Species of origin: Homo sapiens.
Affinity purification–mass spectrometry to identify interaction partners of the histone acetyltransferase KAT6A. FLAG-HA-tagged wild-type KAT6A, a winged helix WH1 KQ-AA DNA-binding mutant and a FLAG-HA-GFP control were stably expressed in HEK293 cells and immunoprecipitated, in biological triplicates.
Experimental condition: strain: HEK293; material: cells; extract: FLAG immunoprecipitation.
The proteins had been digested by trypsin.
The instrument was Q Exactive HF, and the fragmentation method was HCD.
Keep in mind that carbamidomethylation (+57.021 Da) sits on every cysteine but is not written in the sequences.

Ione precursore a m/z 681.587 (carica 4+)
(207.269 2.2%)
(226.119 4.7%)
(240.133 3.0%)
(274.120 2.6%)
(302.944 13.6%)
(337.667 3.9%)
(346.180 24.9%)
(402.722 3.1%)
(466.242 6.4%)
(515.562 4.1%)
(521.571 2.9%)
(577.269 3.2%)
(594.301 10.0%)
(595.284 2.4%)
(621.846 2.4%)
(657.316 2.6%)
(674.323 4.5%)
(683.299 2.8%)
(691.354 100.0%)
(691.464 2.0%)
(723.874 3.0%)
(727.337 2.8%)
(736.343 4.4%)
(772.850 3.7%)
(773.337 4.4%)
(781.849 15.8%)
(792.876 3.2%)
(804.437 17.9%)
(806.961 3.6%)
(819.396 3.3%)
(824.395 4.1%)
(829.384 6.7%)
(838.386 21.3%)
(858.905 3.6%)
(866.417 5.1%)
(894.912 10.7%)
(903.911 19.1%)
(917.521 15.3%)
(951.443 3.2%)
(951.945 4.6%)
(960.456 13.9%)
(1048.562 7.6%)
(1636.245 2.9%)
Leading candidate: EKHCQQKYNVSCIMILPQYQR 90%
Calculated monoisotopic mass: 2722.3142 Da
Matched intensity: 82%
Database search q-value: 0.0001
Protein: Histone acetyltransferase KAT6A (KAT6A, Q92794)
Protein positions: 635-655
Residues whose order the peaks leave open: E1-Q5, Q6-C12, Y19-R21
Identified fragments:
mz,ion
226.119,PQ internal
240.133,b_2-H2O
337.667,y_5-NH3(2+)
346.180,y_5(2+)
402.722,y_6(2+)
466.242,y_3
521.571,b_12(3+)
577.269,y_4-NH3
594.301,y_4
674.323,y_5-NH3
683.299,b_5
691.354,y_5
772.850,b_12-H2O(2+)
773.337,b_12-NH3(2+)
781.849,b_12(2+)
804.437,y_6
829.384,b_13-H2O(2+)
838.386,b_13(2+)
894.912,b_14-H2O(2+)
903.911,b_14(2+)
917.521,y_7
951.443,b_15-H2O(2+)
951.945,b_15-NH3(2+)
960.456,b_15(2+)
1048.562,y_8